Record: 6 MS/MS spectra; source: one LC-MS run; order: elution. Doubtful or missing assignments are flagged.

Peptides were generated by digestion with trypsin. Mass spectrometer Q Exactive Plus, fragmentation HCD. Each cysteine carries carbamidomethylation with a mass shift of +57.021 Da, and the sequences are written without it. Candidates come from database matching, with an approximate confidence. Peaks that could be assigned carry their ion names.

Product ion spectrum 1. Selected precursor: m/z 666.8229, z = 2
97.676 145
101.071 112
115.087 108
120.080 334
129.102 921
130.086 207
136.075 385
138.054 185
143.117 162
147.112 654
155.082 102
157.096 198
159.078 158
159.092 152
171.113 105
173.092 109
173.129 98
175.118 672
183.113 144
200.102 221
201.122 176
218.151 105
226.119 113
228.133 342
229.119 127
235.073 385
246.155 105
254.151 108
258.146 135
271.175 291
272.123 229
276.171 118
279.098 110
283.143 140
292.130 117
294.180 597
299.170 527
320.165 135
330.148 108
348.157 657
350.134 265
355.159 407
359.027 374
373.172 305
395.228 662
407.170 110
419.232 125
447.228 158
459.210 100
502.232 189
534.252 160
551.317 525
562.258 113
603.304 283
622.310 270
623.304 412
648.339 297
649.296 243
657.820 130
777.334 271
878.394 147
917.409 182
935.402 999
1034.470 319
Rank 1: unknown

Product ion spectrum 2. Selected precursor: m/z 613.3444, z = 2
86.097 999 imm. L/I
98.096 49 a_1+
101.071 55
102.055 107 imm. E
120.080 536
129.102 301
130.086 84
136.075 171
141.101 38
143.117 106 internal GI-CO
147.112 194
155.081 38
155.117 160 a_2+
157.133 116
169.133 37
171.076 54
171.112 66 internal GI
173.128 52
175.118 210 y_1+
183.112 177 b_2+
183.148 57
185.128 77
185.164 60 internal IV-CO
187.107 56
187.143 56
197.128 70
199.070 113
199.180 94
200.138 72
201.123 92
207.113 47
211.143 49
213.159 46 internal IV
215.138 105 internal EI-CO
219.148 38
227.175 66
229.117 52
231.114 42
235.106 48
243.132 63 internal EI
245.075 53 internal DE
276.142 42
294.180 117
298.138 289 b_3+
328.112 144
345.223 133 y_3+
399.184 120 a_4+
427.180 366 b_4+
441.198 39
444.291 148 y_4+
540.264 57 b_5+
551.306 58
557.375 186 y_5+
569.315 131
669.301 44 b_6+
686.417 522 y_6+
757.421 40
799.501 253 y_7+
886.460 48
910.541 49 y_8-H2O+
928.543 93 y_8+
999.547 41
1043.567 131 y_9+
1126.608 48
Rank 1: [+26.0157]-VGDEIEIVGIR (80%); none of these (20%)

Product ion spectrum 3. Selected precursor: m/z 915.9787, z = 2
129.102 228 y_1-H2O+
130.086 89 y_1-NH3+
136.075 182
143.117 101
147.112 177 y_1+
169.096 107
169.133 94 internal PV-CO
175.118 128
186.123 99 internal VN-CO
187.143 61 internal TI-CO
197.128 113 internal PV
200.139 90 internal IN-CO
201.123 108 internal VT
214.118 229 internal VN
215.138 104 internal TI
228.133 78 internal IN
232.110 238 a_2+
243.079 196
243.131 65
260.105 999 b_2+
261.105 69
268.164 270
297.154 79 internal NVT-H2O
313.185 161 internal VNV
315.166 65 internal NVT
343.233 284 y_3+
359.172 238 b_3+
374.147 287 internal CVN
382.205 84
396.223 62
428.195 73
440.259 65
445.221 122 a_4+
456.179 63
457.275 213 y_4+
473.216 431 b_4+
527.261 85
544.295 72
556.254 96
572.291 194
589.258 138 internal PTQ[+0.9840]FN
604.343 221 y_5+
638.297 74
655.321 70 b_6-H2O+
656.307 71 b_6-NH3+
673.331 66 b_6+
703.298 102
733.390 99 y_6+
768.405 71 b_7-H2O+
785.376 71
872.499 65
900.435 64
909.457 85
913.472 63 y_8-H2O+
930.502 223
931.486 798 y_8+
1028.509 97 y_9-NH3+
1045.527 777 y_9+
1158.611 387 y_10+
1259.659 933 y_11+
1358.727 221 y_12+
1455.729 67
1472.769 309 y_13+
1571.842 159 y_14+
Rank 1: VCVNVTINPTQ[+0.9840]FNPVK (98%)
Molecular formula: C81H131N21O25S; Precursor mass error: +4.5 ppm; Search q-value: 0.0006; Order not shown by the fragments: V1-C2, P9-T10, P14-V15

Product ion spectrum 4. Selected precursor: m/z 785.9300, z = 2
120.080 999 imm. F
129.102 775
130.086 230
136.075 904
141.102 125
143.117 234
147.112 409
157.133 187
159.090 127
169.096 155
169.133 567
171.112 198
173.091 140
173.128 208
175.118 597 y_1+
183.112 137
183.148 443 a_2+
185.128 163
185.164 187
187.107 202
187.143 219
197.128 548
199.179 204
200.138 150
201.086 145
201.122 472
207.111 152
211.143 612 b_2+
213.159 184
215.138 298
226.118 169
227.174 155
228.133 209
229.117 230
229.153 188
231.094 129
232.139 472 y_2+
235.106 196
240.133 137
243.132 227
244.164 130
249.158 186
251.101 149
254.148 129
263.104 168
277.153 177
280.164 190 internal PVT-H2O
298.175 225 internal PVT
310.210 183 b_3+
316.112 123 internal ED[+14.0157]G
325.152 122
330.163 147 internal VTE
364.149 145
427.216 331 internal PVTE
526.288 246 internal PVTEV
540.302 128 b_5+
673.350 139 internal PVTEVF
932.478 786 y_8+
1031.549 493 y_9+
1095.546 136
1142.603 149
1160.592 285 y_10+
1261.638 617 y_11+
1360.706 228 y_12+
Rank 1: IPVTEVFPVVED[+14.0157]GR (65%); IPVTEVFPVVE[+14.0157]DGR (20%)
Too few site-determining ions to place the modification firmly.

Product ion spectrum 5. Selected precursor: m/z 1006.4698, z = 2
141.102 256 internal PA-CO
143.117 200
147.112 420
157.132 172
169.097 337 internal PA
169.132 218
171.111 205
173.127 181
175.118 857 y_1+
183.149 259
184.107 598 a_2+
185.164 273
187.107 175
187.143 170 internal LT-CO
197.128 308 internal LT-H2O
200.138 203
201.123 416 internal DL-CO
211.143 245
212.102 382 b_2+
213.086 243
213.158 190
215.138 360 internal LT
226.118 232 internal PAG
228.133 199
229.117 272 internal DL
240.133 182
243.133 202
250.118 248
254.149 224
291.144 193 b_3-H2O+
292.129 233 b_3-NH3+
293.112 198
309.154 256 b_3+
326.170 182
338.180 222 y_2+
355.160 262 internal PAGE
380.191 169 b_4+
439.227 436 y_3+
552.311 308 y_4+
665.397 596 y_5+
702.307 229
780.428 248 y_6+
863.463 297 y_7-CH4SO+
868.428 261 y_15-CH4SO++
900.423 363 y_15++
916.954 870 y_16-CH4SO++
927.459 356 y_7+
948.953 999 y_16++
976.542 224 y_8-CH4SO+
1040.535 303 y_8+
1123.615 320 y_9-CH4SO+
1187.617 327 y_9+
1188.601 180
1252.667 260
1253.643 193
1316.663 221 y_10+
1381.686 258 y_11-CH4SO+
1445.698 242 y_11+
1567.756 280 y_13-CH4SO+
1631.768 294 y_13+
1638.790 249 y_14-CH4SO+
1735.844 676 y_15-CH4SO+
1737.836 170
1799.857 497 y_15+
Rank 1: NPPAGEEEFLM[+15.9949]DLLTYR isolated at M+1 (85%); none of these (15%)
Molecular formula: C89H135N21O30S; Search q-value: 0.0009; Order not shown by the fragments: G5-E6

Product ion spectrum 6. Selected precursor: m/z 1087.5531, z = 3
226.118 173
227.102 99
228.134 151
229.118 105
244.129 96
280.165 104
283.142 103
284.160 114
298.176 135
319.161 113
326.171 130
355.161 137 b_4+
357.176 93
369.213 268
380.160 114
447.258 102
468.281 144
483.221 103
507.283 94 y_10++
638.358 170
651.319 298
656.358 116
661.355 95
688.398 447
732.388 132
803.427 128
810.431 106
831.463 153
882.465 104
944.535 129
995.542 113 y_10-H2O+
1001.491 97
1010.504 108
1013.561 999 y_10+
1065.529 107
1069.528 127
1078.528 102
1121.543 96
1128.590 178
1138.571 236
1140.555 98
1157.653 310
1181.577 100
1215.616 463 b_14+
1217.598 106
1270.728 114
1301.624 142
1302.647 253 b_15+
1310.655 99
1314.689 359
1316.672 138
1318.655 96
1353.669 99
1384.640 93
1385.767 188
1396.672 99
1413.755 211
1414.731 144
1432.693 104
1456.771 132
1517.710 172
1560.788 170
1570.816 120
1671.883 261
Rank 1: DPAAVVFGTGGSVGSQDWMKAALTARAAGVDPR isolated at M+2 (45%); none of these (55%)